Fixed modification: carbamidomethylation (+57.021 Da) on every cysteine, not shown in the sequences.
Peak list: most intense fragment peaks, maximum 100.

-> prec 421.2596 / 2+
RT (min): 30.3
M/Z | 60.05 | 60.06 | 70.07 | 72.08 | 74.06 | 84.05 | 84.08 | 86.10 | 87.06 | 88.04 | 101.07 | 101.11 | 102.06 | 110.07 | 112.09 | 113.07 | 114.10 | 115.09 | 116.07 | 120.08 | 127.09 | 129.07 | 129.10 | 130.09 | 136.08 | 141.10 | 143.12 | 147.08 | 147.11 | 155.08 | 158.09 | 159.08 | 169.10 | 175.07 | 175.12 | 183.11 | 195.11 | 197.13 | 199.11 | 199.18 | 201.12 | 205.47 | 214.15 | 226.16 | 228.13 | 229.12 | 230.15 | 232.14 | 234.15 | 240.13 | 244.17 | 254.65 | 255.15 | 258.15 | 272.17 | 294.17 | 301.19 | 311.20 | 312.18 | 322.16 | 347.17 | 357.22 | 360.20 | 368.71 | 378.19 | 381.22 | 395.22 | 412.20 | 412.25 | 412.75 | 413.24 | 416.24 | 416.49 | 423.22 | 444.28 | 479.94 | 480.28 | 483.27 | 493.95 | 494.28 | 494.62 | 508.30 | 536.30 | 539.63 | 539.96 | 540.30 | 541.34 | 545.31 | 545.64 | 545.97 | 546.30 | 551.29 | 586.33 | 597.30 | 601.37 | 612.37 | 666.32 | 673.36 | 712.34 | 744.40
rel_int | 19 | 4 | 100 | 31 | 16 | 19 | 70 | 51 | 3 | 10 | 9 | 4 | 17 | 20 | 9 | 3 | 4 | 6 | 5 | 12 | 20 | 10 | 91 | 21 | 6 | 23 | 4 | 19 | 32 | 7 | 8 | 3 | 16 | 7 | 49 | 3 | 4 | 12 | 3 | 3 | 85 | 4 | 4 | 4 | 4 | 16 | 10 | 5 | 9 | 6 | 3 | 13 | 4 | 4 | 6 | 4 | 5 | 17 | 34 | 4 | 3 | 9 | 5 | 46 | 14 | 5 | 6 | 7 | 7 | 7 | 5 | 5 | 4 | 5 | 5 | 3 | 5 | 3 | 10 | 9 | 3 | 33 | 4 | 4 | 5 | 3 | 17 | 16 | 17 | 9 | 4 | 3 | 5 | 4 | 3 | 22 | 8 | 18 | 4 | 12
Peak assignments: 147.11 (y1+ +K) | 234.15 (y2+ +S) | 541.34 (y5+ +PPL) | 612.37 (y6+ +A) | 230.15 (b2+ +TK) | 301.19 (b3+ +A) | 129.10 (y1-H2O+) | 130.09 (y1-NH3+) | 381.22 (b4-NH3+) | 74.06 (a1+) | 412.25 (precursor-H2O++) | 60.05 (imm(S)) | 70.07 (imm(P)) | 84.08 (imm(K-NH3)) | 86.10 (imm(L/I)) | 101.11 (imm(K))
Best match: TKAPPLSK (high, 95%)
Elemental formula: C38H68N10O11
Calculated mass: 840.5069 Da
Error: -2.7 ppm
Explained intensity: 35%
Bond coverage: 4 of 7
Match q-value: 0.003
Organism: Homo sapiens
Order not fixed by the main ion series: T1-K2, P4-L6

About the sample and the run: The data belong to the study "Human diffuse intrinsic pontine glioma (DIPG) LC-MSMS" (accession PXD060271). Organism of origin: Homo sapiens. Proteins were cut into peptides with trypsin. Fragment spectra were generated by HCD and measured on Q Exactive HF.